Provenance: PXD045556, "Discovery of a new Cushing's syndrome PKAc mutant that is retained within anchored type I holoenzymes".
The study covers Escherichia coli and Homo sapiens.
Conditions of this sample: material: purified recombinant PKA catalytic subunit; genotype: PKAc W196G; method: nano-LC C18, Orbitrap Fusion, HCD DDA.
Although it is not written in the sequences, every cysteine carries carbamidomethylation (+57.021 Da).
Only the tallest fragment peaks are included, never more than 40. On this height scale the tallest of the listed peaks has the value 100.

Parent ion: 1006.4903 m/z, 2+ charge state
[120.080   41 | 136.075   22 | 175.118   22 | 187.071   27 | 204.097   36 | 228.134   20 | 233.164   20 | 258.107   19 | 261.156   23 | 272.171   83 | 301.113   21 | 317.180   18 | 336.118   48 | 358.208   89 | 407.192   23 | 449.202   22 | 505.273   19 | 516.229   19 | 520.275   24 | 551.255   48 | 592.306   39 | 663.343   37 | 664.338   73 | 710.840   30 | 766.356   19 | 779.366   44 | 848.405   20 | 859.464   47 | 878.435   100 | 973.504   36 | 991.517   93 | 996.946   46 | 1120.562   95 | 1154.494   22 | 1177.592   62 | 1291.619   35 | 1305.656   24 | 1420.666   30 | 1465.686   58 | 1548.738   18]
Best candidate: VNGYICQGFNPVASFPNK
Confidence in the match: secure
Mods: only the fixed ones | Chemical formula: C91H134N24O26S | Precursor error: +1.9 ppm | Bonds covered: 11 of 17 | Measured neutral mass: 2010.966 Da
Identified fragments: imm F = 120.08 | imm Y = 136.08 | y2 = 261.16 | y3 = 358.21 | y4 = 505.27 | y5 = 592.31 | y6 = 663.34 | y8 = 859.46 | y9 = 973.50 | y10 = 1120.56 | y11 = 1177.59 | y12 = 1305.66 | b13 = 1420.67 | y13 = 1465.69